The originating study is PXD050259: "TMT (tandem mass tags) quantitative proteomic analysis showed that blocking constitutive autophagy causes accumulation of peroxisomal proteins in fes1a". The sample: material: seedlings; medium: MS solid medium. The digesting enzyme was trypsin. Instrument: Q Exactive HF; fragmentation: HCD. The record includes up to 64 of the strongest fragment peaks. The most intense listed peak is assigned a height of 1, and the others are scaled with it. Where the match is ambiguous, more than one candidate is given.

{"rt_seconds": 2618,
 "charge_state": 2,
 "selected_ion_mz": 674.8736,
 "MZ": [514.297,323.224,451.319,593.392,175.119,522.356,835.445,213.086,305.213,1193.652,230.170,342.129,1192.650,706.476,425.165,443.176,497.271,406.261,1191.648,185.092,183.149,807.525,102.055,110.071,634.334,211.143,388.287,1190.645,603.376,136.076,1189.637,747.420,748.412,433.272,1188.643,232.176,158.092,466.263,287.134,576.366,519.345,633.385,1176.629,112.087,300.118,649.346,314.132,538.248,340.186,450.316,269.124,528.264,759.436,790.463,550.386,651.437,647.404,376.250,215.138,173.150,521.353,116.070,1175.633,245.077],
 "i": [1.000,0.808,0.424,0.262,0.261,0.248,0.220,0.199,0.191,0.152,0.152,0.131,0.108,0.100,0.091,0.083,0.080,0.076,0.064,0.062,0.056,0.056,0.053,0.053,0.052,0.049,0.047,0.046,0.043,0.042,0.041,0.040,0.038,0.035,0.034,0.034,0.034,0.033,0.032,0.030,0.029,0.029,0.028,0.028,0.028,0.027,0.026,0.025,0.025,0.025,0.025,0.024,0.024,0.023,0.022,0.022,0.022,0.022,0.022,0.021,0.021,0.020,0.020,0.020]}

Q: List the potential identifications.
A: (tmtpro)-TINSDPLER [high, 95%]

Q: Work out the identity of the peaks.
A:
* 102.055 = imm. E
* 112.087 = imm. R-NH3
* 158.092 = y(1)-NH3
* 175.119 = y(1)
* 287.134 = y(2)-NH3
* 300.118 = internal SDP
* 305.213 = whole tag
* 340.186 = internal PLE
* 406.261 = b(1)
* 497.271 = y(4)-NH3
* 514.297 = y(4)
* 519.345 = b(2)
* 633.385 = b(3)
* 835.445 = b(5)

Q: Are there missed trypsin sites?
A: None were missed.

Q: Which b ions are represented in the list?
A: b1, b2, b3 and b5.

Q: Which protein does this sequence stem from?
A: F13K23.5 protein (F13K23.5, Q9LPW9), residues 341 to 349; it is shared, with other genes numbering 4.